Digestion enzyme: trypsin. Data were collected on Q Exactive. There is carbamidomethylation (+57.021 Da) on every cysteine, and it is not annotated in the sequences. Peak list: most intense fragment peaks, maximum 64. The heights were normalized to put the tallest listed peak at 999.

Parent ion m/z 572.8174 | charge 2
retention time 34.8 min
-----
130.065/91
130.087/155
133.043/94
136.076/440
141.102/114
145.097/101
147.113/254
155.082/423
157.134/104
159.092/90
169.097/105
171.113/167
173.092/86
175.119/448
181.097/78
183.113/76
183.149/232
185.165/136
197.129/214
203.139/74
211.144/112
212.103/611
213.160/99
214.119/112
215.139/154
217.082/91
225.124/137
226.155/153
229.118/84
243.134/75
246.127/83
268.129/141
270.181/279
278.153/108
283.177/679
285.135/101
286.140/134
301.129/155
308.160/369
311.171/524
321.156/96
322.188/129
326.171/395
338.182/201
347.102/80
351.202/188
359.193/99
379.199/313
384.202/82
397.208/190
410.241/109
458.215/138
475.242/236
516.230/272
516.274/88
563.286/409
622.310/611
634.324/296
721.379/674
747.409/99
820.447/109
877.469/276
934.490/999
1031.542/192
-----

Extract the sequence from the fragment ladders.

The precursor, m/z 572.8174 with charge state 2+, has neutral mass 1143.620 Da.

y ions, from the C-terminus, starting at water plus a proton (19.018):
y1 175.119: +156.101 = R
y2 338.182: +163.063 = Y
y3 475.242: +137.060 = H
y4 622.310: +147.068 = F
y5 721.379: +99.069 = V
y6 820.447: +99.068 = V
y7 877.469: +57.022 = G
y8 934.490: +57.021 = G
y9 1031.542: +97.052 = P
From the end of the y ladder to the whole peptide (MH+): 113.09 = L/I

The match is LPGGVVFHYR (calculated mass 1143.619 Da). The mass differences alone cannot distinguish L from I.

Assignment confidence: 0.99
Labelled peaks:
934.490 y8
721.379 y5
212.103 internal-PGG
622.310 y4
311.171 internal-PGGV
175.119 y1
136.076 imm(Y)
877.469 y7
475.242 y3
183.149 a2
338.182 y2
1031.542 y9
458.215 y3-NH3
214.119 internal-GGV
211.144 b2
410.241 internal-PGGVV
820.447 y6
321.156 y2-NH3
516.274 y9++
384.202 internal-VFH